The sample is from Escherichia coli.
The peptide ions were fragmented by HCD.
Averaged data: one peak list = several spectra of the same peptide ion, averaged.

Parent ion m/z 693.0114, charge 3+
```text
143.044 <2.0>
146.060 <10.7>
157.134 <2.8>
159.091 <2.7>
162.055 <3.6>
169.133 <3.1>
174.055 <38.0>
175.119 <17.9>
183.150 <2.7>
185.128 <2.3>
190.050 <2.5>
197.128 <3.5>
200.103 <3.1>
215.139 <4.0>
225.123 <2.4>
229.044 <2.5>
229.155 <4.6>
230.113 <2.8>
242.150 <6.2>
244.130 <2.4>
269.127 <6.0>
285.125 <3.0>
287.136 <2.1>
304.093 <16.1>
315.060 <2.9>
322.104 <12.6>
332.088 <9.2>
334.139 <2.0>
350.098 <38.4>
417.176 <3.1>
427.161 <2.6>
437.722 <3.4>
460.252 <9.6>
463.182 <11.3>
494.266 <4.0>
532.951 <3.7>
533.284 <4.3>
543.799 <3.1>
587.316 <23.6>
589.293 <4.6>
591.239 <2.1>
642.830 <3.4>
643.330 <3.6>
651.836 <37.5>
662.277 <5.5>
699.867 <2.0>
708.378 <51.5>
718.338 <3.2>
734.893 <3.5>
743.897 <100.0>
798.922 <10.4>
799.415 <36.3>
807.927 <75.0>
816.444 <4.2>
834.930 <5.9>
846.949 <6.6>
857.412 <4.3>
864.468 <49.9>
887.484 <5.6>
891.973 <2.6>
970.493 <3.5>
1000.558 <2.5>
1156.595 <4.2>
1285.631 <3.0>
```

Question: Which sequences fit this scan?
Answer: DW[Trioxidation]LQAIESVIREEGVER, confident

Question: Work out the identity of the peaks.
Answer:
743.897 → y13(2+)
807.927 → y14(2+)
708.378 → y12(2+)
864.468 → y15(2+)
350.098 → b2
651.836 → y11(2+)
799.415 → y14-NH3(2+)
587.316 → y10(2+)
175.119 → y1
322.104 → a2
463.182 → b3
798.922 → y14-H2O(2+)
460.252 → y4
332.088 → b2-H2O
242.150 → internal LQ
662.277 → b5
589.293 → y5
857.412 → y7-NH3
1156.595 → y10-NH3
494.266 → y8(2+)
643.330 → y11-H2O(2+) 13C
970.493 → y8-NH3
734.893 → y13-H2O(2+)
437.722 → y7(2+)
642.830 → y11-H2O(2+)
718.338 → y6
543.799 → y9(2+)
200.103 → internal QA
1285.631 → y11-NH3
157.134 → internal AI-CO
159.091 → Imm-W
185.128 → internal AI
287.136 → y2-NH3
591.239 → b4
699.867 → y12-NH3(2+)

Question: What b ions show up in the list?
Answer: b2, b3, b4 and b5.

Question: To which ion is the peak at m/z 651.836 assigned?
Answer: The annotation at m/z 651.836 is y11(2+), which stands for the last 11 residues (ESVIREEGVER), charge 2+.

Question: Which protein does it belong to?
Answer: Pyruvate dehydrogenase E1 component (aceE, P0AFG8), residues 16 to 32.

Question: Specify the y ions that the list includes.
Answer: y1, y4, y5, y6, y7, y8, y9, y10, y11, y12, y13, y14 and y15.